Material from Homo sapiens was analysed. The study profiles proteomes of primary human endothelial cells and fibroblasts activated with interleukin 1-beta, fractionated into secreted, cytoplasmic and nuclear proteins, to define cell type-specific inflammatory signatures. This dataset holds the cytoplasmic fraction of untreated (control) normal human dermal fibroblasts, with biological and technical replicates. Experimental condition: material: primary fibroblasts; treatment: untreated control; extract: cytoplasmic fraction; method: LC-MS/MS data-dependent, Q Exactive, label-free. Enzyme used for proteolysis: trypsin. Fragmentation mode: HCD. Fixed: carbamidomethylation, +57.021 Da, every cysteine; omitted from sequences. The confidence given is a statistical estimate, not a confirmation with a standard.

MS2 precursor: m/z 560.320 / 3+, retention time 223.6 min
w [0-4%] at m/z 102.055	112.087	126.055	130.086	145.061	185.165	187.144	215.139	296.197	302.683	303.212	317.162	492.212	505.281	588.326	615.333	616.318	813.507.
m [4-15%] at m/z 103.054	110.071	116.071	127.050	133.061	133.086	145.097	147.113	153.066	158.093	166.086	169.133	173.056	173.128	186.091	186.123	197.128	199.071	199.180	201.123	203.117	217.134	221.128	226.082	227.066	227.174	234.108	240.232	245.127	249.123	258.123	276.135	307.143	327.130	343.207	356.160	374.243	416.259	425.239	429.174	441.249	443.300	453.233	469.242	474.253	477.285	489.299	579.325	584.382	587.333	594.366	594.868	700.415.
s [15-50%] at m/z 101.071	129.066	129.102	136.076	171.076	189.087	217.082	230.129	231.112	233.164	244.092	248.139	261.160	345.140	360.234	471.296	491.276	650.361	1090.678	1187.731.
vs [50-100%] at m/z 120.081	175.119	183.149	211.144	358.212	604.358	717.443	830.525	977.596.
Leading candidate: TDQFPLFLIIMGKR
P(correct): 0.90
Matched intensity: 72%
Protein: FAS-associated factor 1 (FAF1, Q9UNN5)
Residues: 445-458
Taxon: Homo sapiens
Residues whose order the peaks leave open: T1-D2
Matched peaks:
175.119,y1 +R
303.212,y2 +K
360.234,y3 +G
491.276,y4 +M
604.358,y5 +I
302.683,y5(2+)
717.443,y6 +I
830.525,y7 +L
977.596,y8 +F
489.299,y8(2+)
1090.678,y9 +L
1187.731,y10 +P
594.366,y10(2+)
217.082,b2 +TD
345.140,b3 +Q
492.212,b4 +F
158.093,y1-NH3
343.207,y3-NH3
474.253,y4-NH3
587.333,y5-NH3
700.415,y6-NH3
813.507,y7-NH3
199.071,b2-H2O
327.130,b3-H2O
189.087,a2
183.149,internal PL-CO
186.123,internal GK
199.180,internal LI-CO
211.144,internal PL
217.134,internal FP-CO
227.174,internal LI
233.164,internal LF-CO
244.092,internal DQ
245.127,internal FP
248.139,internal QF-CO
261.160,internal LF
276.135,internal QF
317.162,internal MGK
358.212,internal FPL
374.243,internal LFL
471.296,internal PLFL
505.281,internal FPLF
584.382,internal PLFLI
101.071,Q immonium
112.087,R-NH3 immonium
120.081,F immonium
594.868,y10(2+) M+1